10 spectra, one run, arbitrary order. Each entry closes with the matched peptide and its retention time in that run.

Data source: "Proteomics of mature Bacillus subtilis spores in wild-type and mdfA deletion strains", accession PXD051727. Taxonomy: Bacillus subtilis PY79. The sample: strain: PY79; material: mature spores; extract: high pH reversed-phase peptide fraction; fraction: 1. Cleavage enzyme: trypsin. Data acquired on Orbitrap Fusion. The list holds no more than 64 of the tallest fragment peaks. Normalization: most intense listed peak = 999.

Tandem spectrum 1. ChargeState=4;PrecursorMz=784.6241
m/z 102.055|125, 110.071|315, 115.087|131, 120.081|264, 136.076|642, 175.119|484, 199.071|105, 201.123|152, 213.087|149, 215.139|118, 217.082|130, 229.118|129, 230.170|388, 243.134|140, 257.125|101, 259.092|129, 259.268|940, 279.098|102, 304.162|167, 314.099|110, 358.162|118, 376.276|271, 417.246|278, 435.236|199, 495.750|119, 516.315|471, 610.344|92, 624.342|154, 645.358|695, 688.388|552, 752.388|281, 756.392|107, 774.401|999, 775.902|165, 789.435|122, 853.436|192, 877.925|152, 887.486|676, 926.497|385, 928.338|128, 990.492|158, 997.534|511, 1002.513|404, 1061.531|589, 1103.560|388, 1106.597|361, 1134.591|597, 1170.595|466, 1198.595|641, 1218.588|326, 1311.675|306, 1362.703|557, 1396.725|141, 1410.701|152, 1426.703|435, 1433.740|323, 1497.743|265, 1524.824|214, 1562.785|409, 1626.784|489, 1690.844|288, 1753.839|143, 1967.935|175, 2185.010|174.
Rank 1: (+229.16)-M(+15.99)LFDTHAHLN(+0.98)AEQYDTDLEEVIER
P(correct): 0.90
Next best: (+229.16)-M(+15.99)LFDTHAHLNAEQ(+0.98)YDTDLEEVIER 0.05
Explained peaks for the first candidate:
y6	774.401
y5	645.358
y7	887.486
immonium Y	136.076
b8	1198.595
b8-CH4SO	1134.591
b7	1061.531
b10-CH4SO	1362.703
b4-CH4SO	688.388
b7-CH4SO	997.534
b12	1626.784
y1	175.119
y4	516.315
a8	1170.595
b10	1426.703
b12-CH4SO	1562.785
y8	1002.513
cleaved tag	230.170
y9	1103.560
b6-CH4SO	926.497
y10	1218.588
b11-CH4SO	1433.740
immonium H	110.071
b9	1311.675
b13-CH4SO	1690.844
b4	752.388
y3	417.246
b11	1497.743
immonium F	120.081
b5	853.436
b17-CH4SO	2185.010
y2	304.162
b6	990.492
b13^2+	877.925
int LN(+0.98)-CO	201.123
int LE	243.134
int DT	217.082
int LN(+0.98)	229.118
int EE	259.092
immonium E	102.055
b5-CH4SO	789.435
b6^2+	495.750
int DLE	358.162
int LE-CO	215.139
y6-H2O	756.392
int DT-H2O	199.071
int YD	279.098
Elution time: 83.7 minutes

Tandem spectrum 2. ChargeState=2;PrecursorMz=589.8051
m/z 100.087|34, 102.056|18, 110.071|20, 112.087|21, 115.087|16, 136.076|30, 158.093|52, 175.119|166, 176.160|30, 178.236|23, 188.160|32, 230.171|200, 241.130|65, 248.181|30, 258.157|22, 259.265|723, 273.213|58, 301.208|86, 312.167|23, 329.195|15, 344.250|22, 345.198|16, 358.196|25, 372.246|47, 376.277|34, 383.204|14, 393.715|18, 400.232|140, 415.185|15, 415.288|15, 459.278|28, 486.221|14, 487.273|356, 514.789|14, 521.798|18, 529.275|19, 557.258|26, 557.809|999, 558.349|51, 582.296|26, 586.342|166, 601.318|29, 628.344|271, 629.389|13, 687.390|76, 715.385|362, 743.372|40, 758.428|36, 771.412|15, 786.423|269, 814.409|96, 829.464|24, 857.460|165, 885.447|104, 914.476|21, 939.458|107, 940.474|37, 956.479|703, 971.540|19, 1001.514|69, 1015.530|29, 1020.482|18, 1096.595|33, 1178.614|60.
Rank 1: (+229.16)-AADVEAAM(+15.99)R
P(correct): 0.99
Explained peaks:
precursor-CH4SO^2+	557.809
b5	715.385
b3	487.273
y6-CH4SO	628.344
b6	786.423
cleaved tag	230.171
b4	586.342
y1	175.119
b7	857.460
y4-CH4SO	400.232
y8-CH4SO	814.409
b1	301.208
a5	687.390
precursor	1178.614
a1	273.213
y1-NH3	158.093
a4	558.349
b2	372.246
y7-CH4SO	743.372
a6	758.428
a3	459.278
a7	829.464
y2-CH4SO	258.157
a2	344.250
immonium R-NH3	112.087
y5-CH4SO	529.275
immonium E	102.056
y3-CH4SO	329.195
int ADVE	415.185
Elution time: 18.4 minutes

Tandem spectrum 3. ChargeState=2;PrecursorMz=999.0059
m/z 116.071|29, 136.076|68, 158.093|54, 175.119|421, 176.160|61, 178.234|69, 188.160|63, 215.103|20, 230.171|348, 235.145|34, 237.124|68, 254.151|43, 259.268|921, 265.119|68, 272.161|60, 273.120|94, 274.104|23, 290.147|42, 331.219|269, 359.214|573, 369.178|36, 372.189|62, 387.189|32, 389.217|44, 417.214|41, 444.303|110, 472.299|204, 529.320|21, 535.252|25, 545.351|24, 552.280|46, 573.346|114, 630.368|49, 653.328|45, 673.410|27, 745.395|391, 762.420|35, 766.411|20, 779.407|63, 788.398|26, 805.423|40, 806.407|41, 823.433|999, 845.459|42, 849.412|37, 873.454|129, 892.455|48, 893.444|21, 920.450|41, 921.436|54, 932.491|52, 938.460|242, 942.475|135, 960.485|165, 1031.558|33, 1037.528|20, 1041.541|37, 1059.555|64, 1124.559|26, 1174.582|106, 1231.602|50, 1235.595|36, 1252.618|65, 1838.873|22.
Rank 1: (+229.16)-EITGDQSVN(+0.98)GITYVDR
P(correct): 0.99
Explained peaks:
y7	823.433
b1	359.214
y1	175.119
b5	745.395
cleaved tag	230.171
a1	331.219
y8	938.460
b2	472.299
b7	960.485
b7-H2O	942.475
b6	873.454
b3	573.346
a2	444.303
b9	1174.582
y2-NH3	273.120
immonium Y	136.076
int TY	265.119
int TY-CO	237.124
y11	1252.618
b8	1059.555
y3-NH3	372.189
int ITG	272.161
y1-NH3	158.093
y8-NH3	921.436
a7	932.491
b10	1231.602
b4	630.368
y4	552.280
y5	653.328
y3	389.217
int ITG-H2O	254.151
y2	290.147
a6	845.459
y7-NH3	806.407
y8-H2O	920.450
y7-H2O	805.423
b8-H2O	1041.541
y11-NH3	1235.595
a8	1031.558
int ITGD	387.189
y10	1124.559
y4-NH3	535.252
a3	545.351
int TGD	274.104
y9	1037.528
int VN(+0.98)	215.103
y6	766.411
Elution time: 50.7 minutes

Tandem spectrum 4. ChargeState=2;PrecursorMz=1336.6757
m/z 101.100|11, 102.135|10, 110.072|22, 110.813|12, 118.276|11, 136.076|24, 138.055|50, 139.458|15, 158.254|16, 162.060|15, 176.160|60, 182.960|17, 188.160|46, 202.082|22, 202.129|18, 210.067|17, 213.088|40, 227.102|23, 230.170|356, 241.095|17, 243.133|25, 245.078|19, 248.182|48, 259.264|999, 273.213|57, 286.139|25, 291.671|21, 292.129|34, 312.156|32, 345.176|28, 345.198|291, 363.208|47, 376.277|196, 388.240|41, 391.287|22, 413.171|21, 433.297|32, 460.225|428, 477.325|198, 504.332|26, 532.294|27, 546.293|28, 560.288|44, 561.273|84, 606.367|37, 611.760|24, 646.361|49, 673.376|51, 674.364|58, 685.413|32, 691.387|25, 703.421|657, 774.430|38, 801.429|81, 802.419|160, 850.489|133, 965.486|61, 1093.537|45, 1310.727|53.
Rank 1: (+229.16)-DN(+0.98)TLQYQTEAADELFPETK(+229.16)
P(correct): 0.98
Explained peaks:
y4	703.421
b2	460.225
cleaved tag	230.170
b1	345.198
y2	477.325
y1	376.277
b5	802.419
y5	850.489
b3	561.273
b6	965.486
b4	674.364
a4	646.361
b7	1093.537
y3	606.367
int QY	292.129
y4-H2O	685.413
int EL	243.133
immonium Y	136.076
int PE	227.102
int DE	245.078
Elution time: 77.9 minutes

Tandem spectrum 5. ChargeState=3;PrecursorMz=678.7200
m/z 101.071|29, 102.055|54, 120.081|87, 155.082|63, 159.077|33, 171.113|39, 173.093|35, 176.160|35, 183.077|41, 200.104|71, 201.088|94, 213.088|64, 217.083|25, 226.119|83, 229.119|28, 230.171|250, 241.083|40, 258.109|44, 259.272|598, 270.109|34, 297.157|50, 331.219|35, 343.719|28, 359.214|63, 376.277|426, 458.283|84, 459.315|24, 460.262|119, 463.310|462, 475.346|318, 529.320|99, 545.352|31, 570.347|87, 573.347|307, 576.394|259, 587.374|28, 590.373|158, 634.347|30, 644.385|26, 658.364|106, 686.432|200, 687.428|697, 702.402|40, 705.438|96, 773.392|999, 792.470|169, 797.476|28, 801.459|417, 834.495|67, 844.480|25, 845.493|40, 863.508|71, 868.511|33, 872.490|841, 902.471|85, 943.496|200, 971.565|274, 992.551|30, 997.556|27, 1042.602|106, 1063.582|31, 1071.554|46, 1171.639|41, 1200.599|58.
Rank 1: (+229.16)-TELIN(+0.98)AVAEASELSK(+229.16)
P(correct): 0.99
Explained peaks:
b6	872.490
y4-H2O	687.428
y2	463.310
y1	376.277
b5	801.459
b3	573.347
b7	971.565
y3	576.394
cleaved tag	230.171
b4	686.432
y5	792.470
b2	460.262
b8	1042.602
y4	705.438
int AE	201.088
y6	863.508
immonium E	102.055
int AE-H2O	183.077
b9	1171.639
y6-H2O	845.493
int AV	171.113
b1	331.219
int AE-CO	173.093
int AS	159.077
y8	1063.582
a3	545.352
y7	992.551
int IN(+0.98)	229.119
int SE	217.083
Elution time: 70.9 minutes

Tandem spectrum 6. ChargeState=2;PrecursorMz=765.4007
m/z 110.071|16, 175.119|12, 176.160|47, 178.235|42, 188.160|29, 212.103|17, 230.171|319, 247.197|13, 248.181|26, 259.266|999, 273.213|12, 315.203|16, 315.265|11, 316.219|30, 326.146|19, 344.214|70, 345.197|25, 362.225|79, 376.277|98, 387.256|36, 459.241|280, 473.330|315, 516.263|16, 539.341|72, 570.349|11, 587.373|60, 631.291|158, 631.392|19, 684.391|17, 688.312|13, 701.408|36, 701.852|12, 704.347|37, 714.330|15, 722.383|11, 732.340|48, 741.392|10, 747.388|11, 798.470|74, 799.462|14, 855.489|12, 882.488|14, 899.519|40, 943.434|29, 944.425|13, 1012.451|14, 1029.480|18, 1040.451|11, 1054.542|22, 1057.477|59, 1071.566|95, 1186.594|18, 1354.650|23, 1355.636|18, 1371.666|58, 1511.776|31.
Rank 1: (+229.16)-NN(+0.98)GDTPNNPK(+229.16)
P(correct): 0.99
Explained peaks:
cleaved tag	230.171
y2	473.330
b2	459.241
b4	631.291
y1	376.277
y8	1071.566
y5	798.470
b1	344.214
y3	587.373
b8	1057.477
b5	732.340
y6	899.519
a5	704.347
a1	316.219
b7	943.434
y8-NH3	1054.542
int PNN	326.146
a8	1029.480
y9	1186.594
y4-NH3	684.391
int PN	212.103
b3	516.263
b5-H2O	714.330
y6-NH3	882.488
y3-NH3	570.349
b8-NH3	1040.451
Elution time: 18.1 minutes

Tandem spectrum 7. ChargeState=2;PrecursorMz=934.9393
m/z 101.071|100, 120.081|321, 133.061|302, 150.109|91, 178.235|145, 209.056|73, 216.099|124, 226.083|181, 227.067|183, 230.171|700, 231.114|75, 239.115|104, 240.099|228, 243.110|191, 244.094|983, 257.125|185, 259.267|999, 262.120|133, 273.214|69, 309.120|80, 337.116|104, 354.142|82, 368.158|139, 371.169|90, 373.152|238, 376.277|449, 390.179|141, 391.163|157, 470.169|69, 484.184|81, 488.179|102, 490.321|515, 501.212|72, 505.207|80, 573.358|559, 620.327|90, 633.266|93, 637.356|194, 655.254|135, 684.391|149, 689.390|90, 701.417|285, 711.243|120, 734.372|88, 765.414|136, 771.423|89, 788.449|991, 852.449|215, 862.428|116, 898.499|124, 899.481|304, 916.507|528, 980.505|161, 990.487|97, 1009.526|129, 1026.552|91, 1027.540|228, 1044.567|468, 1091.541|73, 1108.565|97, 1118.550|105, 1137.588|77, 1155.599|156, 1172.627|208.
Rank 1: DQFNQQQQSQM(+15.99)NK(+229.16)
P(correct): 0.99
Explained peaks:
y5-CH4SO	788.449
b2	244.094
cleaved tag	230.171
y3-CH4SO	573.358
y6-CH4SO	916.507
y2	490.321
y7-CH4SO	1044.567
y1	376.277
immonium F	120.081
y4-CH4SO	701.417
b3-H2O	373.152
y5	852.449
y8-CH4SO	1172.627
y3	637.356
b2-NH3	227.067
b2-H2O	226.083
y6	980.505
b3	391.163
int QFN	390.179
y4	765.414
a2	216.099
b4-NH3	488.179
immonium Q	101.071
y7	1108.565
b5	633.266
y3-NH3	620.327
int NQQ	371.169
b4	505.207
y7-NH3	1091.541
Elution time: 14.2 minutes

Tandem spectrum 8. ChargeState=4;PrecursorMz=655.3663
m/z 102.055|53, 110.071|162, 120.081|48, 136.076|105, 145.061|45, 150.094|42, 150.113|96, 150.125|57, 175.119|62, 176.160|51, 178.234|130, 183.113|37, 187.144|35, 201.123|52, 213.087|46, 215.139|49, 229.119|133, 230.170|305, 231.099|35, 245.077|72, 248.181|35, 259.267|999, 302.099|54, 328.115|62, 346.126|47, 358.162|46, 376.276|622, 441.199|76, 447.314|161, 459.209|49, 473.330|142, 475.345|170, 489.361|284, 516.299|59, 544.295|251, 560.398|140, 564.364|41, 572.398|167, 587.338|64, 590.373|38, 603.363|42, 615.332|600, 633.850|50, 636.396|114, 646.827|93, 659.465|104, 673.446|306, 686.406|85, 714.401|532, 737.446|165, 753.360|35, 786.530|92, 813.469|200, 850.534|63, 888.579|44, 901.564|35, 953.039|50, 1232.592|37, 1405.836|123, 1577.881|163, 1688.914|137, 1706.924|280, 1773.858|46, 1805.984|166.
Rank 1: (+229.16)-AGGEAVVVQ(+0.98)GDVTK(+229.16)EEDVK(+229.16)
P(correct): 0.90
Explained peaks:
y1	376.276
b5	615.332
b6	714.401
cleaved tag	230.170
y11	1706.924
b4	544.295
b7	813.469
y2	475.345
y12	1805.984
y10	1577.881
y11-H2O	1688.914
y8	1405.836
a6	686.406
a5	587.338
a4	516.299
int Q(+0.98)GD	302.099
immonium E	102.055
y13^2+	953.039
y6^2+	603.363
y3	590.373
Elution time: 49.1 minutes

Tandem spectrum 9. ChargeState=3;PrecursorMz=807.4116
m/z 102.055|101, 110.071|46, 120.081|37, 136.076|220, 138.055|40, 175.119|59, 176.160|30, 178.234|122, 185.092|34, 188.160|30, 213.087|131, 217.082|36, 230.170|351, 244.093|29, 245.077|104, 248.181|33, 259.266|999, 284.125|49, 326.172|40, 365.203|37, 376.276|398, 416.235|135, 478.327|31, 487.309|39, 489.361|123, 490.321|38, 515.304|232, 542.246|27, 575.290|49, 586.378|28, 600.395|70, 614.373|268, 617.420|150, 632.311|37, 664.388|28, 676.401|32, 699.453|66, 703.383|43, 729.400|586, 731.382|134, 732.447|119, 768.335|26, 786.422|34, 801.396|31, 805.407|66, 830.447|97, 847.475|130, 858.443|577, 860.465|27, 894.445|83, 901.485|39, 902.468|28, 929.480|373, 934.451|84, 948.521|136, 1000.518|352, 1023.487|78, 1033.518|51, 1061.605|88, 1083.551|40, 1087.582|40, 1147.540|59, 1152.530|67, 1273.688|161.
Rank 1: (+229.16)-GEVVN(+0.98)EAAM(+15.99)PDLTDDQLK(+229.16)
P(correct): 0.99
Explained peaks:
b5	729.400
b6	858.443
y1	376.276
b7	929.480
b8	1000.518
cleaved tag	230.170
b4	614.373
b3	515.304
y9	1273.688
y3	617.420
y6	948.521
b2	416.235
int PD	213.087
y5	847.475
y2	489.361
y4	732.447
int N(+0.98)E	245.077
immonium E	102.055
y5-NH3	830.447
y7	1061.605
y3-NH3	600.395
b9-CH4SO	1083.551
int PDL	326.172
a3	487.309
a7	901.485
int TD	217.082
int PD-CO	185.092
int DQ	244.093
a4	586.378
int PDLTD	542.246
Elution time: 60.6 minutes

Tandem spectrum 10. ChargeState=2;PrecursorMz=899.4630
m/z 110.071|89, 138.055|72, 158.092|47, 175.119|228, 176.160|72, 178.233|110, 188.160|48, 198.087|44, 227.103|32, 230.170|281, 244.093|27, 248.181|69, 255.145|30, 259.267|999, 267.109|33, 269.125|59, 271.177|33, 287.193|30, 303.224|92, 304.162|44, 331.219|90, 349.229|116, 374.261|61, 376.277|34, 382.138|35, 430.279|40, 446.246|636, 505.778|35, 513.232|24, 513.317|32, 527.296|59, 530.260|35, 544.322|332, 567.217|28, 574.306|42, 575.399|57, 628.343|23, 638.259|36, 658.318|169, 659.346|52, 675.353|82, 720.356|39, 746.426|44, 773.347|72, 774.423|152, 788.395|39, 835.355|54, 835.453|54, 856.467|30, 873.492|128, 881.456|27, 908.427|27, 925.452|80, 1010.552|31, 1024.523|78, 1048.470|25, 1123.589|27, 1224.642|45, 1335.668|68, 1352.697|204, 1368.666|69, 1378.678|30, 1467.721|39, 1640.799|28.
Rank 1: (+229.16)-TN(+0.98)QTVVHEDNAAIR
P(correct): 0.99
Explained peaks:
b2	446.246
y5	544.322
cleaved tag	230.170
y1	175.119
y12	1352.697
b5	774.423
b6	873.492
a1	303.224
b1	331.219
immonium H	110.071
b4	675.353
y8	925.452
y9	1024.523
b10	1368.666
y12-NH3	1335.668
y5-NH3	527.296
y6	659.346
y1-NH3	158.092
y11	1224.642
a5	746.426
b3	574.306
y4	430.279
y13	1467.721
b11^2+	720.356
y7	788.395
int HED	382.138
b7^2+	505.778
int HE	267.109
y2-NH3	271.177
b7	1010.552
b6-NH3	856.467
y8-NH3	908.427
int N(+0.98)Q	244.093
y10	1123.589
Elution time: 28.0 minutes